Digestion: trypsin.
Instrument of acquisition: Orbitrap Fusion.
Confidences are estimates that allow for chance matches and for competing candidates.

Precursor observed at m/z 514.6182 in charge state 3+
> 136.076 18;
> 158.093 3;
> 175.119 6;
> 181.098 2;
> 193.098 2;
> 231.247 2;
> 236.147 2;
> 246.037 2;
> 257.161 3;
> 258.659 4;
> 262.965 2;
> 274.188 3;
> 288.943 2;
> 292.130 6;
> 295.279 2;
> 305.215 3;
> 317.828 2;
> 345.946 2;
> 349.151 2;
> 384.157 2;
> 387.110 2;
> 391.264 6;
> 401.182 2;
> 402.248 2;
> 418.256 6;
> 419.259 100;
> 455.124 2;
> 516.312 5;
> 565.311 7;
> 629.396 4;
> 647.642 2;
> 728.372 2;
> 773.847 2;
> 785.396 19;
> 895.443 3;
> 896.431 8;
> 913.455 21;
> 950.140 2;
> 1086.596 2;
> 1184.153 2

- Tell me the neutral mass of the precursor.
  M = (m/z − 1.00728) × 3 = 1540.833 Da.

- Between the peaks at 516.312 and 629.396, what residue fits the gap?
  The difference is 113.084, which corresponds to leucine or isoleucine (L/I), residue mass 113.084.

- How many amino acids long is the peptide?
  Number of residues: 10.

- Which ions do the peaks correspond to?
  y1 +R (175.119) | y2 +V (274.188) | y3 +Q (402.248) | y4 +Y (565.311) | y5 +Y (728.372) | y6 +G (785.396) | y7 +Q (913.455) | b1 +[+304.2071]-N (419.259) | b2 +P (516.312) | b3 +L (629.396) | y1-NH3 (158.093) | y2-NH3 (257.161) | y7-NH3 (896.431) | a1 (391.264) | int YQ (292.130) | int QGY (349.151) | int GYY (384.157) | immonium Y (136.076) | whole tag (305.215)

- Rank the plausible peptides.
  [+304.2071]-NPLQGYYQVR
Assignment confidence: almost certain
Other possibilities: none

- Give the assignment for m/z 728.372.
  m/z 728.372 is due to y5, that is, the last 5 residues (YYQVR), charge 1+.

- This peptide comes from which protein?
  Adhesion G protein-coupled receptor L1 (Adgrl1, Q80TR1), residues 1427 to 1436.

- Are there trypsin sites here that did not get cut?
  Missed sites: 0.

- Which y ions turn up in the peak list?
  y1, y2, y3, y4, y5, y6 and y7.